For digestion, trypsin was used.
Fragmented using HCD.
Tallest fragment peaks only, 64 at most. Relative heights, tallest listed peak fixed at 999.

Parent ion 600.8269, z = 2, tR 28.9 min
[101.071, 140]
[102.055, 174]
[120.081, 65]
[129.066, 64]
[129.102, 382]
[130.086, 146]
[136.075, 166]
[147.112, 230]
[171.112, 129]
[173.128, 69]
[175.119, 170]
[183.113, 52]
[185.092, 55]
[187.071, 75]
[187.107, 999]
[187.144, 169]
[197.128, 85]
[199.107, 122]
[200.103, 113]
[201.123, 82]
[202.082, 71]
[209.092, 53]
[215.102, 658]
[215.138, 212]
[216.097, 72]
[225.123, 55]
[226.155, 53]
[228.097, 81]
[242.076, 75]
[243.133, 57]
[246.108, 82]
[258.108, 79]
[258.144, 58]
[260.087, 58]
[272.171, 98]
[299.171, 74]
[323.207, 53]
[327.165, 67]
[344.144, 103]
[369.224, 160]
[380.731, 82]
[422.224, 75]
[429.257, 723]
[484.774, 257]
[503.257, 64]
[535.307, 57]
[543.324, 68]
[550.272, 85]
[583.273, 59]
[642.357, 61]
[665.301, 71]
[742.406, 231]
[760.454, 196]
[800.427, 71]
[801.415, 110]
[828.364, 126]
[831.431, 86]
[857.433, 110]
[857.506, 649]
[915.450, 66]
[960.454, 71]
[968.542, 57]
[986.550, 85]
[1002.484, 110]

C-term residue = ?
K, lysine.

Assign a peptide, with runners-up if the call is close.
#1 DVEPPKISSTK: 99%

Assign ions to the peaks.
y1 147.112
y4 422.224
y5 535.307
y7 760.454
y7 2+ 380.731
y8 857.506
y8 2+ 429.257
y9 986.550
b2 215.102
b3 344.144
y1-H2O 129.102
y1-NH3 130.086
y9-H2O 968.542
y9-H2O 2+ 484.774
a2 187.107
IS-CO internal 173.128
IS-H2O internal 183.113
IS internal 201.123
PK internal 226.155
PPK internal 323.207
imm. E 102.055